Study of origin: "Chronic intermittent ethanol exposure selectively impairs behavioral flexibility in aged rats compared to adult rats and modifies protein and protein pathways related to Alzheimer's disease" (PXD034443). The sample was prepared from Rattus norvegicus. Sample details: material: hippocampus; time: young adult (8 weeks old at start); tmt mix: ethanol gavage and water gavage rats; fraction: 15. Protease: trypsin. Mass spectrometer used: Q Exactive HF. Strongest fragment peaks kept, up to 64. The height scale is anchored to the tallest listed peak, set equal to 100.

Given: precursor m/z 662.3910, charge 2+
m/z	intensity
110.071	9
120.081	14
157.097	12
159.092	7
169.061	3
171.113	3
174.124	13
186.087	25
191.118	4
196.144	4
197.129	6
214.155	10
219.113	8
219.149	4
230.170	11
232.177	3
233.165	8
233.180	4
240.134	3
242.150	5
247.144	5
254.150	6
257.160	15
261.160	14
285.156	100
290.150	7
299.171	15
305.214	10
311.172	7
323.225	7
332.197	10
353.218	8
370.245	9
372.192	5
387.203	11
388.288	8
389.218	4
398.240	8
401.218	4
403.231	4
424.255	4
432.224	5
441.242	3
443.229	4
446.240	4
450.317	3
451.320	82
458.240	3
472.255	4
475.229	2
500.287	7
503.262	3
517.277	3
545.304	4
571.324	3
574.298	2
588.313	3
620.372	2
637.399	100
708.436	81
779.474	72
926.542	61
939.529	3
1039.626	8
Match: VGQIFAAWK[TMTpro] (low) / VGQLFAAWK[TMTpro] (low)
I/L variants: identical fragment masses.
Neutral mass: 1322.767 Da
Assigned peaks (first sequence): 120.081 imm. F, 157.097 b2, 159.092 imm. W, 186.087 int. GQ, 191.118 int. FA-CO, 214.155 int. QI-CO, 219.113 int. FA, 233.165 int. IF-CO, 242.150 int. QI, 257.160 a3, 261.160 int. IF, 285.156 b3, 290.150 int. FAA, 299.171 int. GQI, 305.214 whole tag, 332.197 int. IFA, 370.245 a4, 389.218 int. QIF, 398.240 b4, 403.231 int. IFAA, 446.240 int. GQIF, 451.320 y1, 545.304 b5, 620.372 y2-NH3, 637.399 y2, 708.436 y3, 779.474 y4, 926.542 y5, 1039.626 y6